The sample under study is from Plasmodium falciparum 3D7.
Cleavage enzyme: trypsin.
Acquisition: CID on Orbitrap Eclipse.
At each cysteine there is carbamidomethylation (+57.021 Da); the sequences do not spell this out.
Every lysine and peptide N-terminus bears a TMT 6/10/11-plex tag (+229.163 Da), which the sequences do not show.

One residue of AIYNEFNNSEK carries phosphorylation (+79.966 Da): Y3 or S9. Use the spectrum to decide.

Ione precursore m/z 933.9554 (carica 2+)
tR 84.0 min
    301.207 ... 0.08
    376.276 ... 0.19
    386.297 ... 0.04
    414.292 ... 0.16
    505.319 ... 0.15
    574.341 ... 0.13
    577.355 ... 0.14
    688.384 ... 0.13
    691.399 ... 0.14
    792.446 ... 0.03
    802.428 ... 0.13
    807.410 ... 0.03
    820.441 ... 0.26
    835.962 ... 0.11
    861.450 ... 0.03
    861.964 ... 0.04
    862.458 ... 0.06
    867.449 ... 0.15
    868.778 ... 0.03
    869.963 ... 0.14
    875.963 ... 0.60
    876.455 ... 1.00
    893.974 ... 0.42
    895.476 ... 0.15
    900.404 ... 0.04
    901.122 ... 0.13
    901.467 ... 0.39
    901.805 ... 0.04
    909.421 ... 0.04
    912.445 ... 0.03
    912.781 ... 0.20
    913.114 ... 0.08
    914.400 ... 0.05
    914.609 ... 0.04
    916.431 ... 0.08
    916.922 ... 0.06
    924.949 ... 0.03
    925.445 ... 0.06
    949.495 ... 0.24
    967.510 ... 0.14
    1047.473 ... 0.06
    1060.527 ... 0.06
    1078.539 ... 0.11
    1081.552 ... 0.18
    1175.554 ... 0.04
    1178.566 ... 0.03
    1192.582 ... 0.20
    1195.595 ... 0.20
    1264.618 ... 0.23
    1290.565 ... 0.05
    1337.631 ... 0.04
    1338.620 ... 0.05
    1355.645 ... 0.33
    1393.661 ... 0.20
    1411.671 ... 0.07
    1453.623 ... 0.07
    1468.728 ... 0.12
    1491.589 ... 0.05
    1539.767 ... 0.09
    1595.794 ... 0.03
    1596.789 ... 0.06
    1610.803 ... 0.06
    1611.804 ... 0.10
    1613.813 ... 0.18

It sits on S9: AIYNEFNNS[Phospho]EK. b3 at 577.355, b7 at 1081.552 and b8 at 1195.595 can be explained by S9 but not by Y3.

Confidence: 0.99
Annotation: 376.28 y1 | 505.32 y2 | 900.40 y5 | 1047.47 y6 | 1290.57 y8 | 1453.62 y9 | 301.21 b1 | 414.29 b2 | 577.36 b3 | 691.40 b4 | 820.44 b5 | 967.51 b6 | 1081.55 b7 | 1195.60 b8 | 574.34 y3-98 | 688.38 y4-98 | 1078.54 y7-98 | 1192.58 y8-98 | 1355.65 y9-98 | 1468.73 y10-98 | 802.43 b5-18 | 949.50 b6-18 | 1178.57 b8-17 | 1264.62 b9-98 | 1393.66 b10-98 | 386.30 a2 | 792.45 a5 | 924.95 p-18(2+) | 925.45 p-17(2+)